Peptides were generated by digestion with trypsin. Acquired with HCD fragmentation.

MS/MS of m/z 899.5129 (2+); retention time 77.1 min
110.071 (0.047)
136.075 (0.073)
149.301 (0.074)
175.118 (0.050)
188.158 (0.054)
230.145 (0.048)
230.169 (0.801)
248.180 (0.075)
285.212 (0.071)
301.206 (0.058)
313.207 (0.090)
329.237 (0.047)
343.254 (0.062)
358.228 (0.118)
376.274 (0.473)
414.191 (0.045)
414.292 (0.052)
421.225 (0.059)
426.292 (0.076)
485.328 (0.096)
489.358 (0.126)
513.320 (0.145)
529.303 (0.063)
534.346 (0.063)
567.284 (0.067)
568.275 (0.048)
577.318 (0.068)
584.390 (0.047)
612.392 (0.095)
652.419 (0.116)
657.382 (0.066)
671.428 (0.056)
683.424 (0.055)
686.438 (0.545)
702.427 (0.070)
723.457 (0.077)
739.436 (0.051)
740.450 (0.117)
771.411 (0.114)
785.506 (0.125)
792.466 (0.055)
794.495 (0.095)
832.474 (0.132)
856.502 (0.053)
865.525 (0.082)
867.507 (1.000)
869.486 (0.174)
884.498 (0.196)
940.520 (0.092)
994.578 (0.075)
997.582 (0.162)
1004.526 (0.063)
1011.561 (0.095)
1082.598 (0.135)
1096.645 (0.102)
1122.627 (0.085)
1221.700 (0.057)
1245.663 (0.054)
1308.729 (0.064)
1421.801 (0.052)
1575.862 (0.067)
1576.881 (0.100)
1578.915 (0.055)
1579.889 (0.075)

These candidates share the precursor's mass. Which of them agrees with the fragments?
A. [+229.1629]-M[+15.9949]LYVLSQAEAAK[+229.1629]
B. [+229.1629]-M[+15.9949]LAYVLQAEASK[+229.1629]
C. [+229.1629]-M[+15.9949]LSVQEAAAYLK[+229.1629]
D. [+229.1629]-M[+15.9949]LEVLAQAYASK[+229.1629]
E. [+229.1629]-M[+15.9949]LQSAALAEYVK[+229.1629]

C, [+229.1629]-M[+15.9949]LSVQEAAAYLK[+229.1629]. b and y ions matched: 3 for A, 4 for B, 13 for C, 4 for D and 3 for E.

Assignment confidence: 99%
Ions assigned: 136.075 = imm Y, 230.169 = cleaved tag, 376.274 = y(1), 426.292 = b(2)-CH4SO, 489.358 = y(2), 513.320 = b(3)-CH4SO, 577.318 = b(3), 612.392 = b(4)-CH4SO, 652.419 = y(3), 723.457 = y(4), 740.450 = b(5)-CH4SO, 794.495 = y(5), 865.525 = y(6), 867.507 = precursor-CH4SO²⁺, 869.486 = b(6)-CH4SO, 940.520 = b(7)-CH4SO, 994.578 = y(7), 1004.526 = b(7), 1011.561 = b(8)-CH4SO, 1082.598 = b(9)-CH4SO, 1122.627 = y(8), 1221.700 = y(9), 1245.663 = b(10)-CH4SO, 1308.729 = y(10), 1421.801 = y(11)